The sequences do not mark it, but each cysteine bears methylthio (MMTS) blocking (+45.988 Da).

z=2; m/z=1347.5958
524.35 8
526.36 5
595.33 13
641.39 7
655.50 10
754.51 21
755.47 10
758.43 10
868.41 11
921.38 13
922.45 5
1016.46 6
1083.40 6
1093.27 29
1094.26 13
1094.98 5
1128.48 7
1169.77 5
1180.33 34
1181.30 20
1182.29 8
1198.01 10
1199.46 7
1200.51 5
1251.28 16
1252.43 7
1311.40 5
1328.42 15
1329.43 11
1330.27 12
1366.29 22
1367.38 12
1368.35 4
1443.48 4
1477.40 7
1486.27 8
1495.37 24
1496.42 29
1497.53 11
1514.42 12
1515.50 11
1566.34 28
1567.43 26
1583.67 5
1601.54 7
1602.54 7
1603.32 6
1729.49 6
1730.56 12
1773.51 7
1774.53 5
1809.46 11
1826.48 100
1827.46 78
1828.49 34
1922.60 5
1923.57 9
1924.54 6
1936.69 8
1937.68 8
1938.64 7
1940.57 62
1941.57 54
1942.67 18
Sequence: DALLIEVNPYAEDASGDYYCLDAK, firm
PTMs: only the fixed ones | Formula: C118H176N26O42S2 | Monoisotopic mass: 2693.1877 Da | Precursor mass error: -3.9 ppm | Explained intensity: 83% | Backbone bonds with an ion: 14 of 23 | Residues whose order the peaks leave open: D1-L3, E6-V7, G16-D17, C20-K24
Peak annotations:
b5	526.36
y5	595.33
b7	754.51
b7 isotope	755.47
y6	758.43
b8	868.41
y7	921.38
y7 isotope	922.45
y9	1093.27
y9 isotope	1094.26
b10	1128.48
y10	1180.33
y10 isotope	1181.30
y21++	1198.01
b11	1199.46
b11 isotope	1200.51
y11	1251.28
y11 isotope	1252.43
b12-NH3	1311.40
b12	1328.42
b12 isotope	1329.43
y12	1366.29
y12 isotope	1367.38
b13	1443.48
y13-H2O	1477.40
y13	1495.37
b14-H2O	1496.42
b14	1514.42
b14 isotope	1515.50
y14	1566.34
y14 isotope	1567.43
b15-H2O	1583.67
b15	1601.54
b15 isotope	1602.54
y15	1729.49
b17	1773.51
b17 isotope	1774.53
y16-NH3	1809.46
y16	1826.48
y16 isotope	1827.46
y17-H2O	1922.60
y17-NH3	1923.57
y17-NH3 isotope	1924.54
b18	1936.69
b18 isotope	1937.68
y17	1940.57
y17 isotope	1941.57

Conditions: Species sampled: Bemisia tabaci. Conditions of this sample: material: whole adult insects; medium: cotton seedlings. Proteins were digested with trypsin. For these measurements the instrument was LTQ Orbitrap Velos. Expect fragment mass errors of up to 0.5 m/z.